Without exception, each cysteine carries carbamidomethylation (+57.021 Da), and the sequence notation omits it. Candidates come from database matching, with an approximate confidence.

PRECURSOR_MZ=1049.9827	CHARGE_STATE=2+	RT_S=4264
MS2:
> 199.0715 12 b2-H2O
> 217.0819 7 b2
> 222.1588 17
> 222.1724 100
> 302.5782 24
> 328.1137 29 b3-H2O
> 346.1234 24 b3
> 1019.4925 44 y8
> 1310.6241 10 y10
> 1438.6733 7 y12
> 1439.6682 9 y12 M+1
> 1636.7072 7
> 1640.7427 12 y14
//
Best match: DTEIAMGAYQPHYTWSTK
ID confidence: highly likely
Formula: C94H135N23O30S
Precursor error: +2.0 ppm
Explained intensity: 51%
Bonds covered: 6 of 17
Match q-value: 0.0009
Protein: Phospholipase D (KK1_012940, A0A151THY0)

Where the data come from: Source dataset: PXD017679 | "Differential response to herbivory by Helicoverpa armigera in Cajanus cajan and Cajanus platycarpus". This one is from Cajanus cajan. The sample: material: leaf. Enzyme used for proteolysis: trypsin. Analysis was carried out on Q Exactive HF.